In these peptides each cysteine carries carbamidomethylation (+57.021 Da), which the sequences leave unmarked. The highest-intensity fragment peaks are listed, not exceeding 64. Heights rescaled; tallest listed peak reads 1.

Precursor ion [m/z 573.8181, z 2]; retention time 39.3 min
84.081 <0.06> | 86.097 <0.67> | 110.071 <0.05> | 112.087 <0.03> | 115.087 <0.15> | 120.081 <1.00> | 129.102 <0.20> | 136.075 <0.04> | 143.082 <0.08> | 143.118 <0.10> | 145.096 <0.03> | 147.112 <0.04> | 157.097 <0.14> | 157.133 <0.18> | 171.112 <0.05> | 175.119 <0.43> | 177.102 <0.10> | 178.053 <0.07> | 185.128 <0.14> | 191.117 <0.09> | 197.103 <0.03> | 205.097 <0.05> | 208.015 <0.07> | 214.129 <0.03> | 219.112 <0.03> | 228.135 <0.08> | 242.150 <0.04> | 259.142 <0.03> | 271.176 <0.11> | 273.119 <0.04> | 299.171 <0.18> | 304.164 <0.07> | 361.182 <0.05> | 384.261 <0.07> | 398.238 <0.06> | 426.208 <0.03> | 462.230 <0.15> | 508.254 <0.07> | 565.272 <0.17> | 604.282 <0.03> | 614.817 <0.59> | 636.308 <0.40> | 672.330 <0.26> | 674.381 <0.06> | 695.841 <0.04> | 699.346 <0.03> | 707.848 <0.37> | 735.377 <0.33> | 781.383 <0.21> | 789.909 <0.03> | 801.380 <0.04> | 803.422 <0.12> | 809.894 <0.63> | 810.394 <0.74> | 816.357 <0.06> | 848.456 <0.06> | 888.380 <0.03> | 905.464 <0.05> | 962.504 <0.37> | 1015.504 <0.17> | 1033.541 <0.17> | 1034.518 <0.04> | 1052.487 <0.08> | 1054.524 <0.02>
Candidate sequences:
1. IAGGLVAGGFER (0.99)
Formula: C51H83N15O15; Explained intensity: 48%; Bonds covered: 10 of 11; Species: Amycolatopsis mediterranei; Order taken from the database: G9-F10
Assigned peaks: 86.097 (immonium L/I); 112.087 (immonium R-NH3); 120.081 (immonium F); 143.118 (int GL-CO); 157.133 (a2); 171.112 (int GL); 175.119 (y1); 177.102 (int GF-CO); 185.128 (b2); 205.097 (int GF); 228.135 (int GGL); 242.150 (b3); 271.176 (a4); 299.171 (b4); 304.164 (y2); 508.254 (y4); 565.272 (y5); 636.308 (y6); 735.377 (y7); 848.456 (y8); 962.504 (y10); 1033.541 (y11)
Probable co-eluting peptide: VGFADGRPDEVLTADR, 3+, precursor 573.29. Ions: 157.097 (b2); 361.182 (y3); 462.230 (y4); 674.381 (y6); 803.422 (y7); 1015.504 (y9)

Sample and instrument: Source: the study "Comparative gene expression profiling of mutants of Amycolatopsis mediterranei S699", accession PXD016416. The sample was obtained from Amycolatopsis mediterranei S699. Experimental condition: material: cells. Digestion: trypsin. Spectrometer: Q Exactive.